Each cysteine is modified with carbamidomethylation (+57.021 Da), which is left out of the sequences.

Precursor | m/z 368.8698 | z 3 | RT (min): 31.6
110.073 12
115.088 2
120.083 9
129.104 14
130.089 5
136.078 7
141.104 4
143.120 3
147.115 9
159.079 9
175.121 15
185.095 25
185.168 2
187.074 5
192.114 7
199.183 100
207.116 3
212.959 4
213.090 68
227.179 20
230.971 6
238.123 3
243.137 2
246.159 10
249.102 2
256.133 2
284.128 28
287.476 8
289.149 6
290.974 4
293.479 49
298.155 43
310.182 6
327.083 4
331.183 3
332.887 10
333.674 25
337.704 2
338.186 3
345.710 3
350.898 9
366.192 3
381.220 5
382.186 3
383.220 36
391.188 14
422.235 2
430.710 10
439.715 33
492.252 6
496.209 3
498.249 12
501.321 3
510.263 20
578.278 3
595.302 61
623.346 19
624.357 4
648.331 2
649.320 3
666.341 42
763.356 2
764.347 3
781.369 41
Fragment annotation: 110.073 (immonium H), 159.079 (DA-CO internal), 175.121 (y1), 185.095 (PD-CO internal), 187.074 (DA internal), 192.114 (y3++), 199.183 (a2), 213.090 (PD internal), 227.179 (b2), 246.159 (y2), 284.128 (PDA internal), 289.149 (y5-H2O++), 293.479 (y8+++), 298.155 (y5++), 333.674 (y6++), 366.192 (y3-NH3), 382.186 (y7-H2O++), 383.220 (y3), 391.188 (y7++), 430.710 (y8-H2O++), 439.715 (y8++), 496.209 (PDAPD internal), 498.249 (y4), 578.278 (y5-NH3), 595.302 (y5), 648.331 (y6-H2O), 649.320 (y6-NH3), 666.341 (y6), 763.356 (y7-H2O), 764.347 (y7-NH3), 781.369 (y7)
Proposed sequence: LLPDAPDHAR
Probability correct: 0.99
Lower-ranked matches: none found
Modifications: none
Calculated monoisotopic mass: 1103.5724 Da
Mass error: +13.7 ppm
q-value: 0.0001
Precursor neutral mass: 1103.588 Da

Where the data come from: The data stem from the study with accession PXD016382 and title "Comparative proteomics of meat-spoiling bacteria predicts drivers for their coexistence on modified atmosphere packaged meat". Sample details: material: bacterial cells; medium: meat simulation medium; time: exponential growth phase. enzyme=trypsin. Instrument: Q Exactive HF-X; fragmentation: HCD.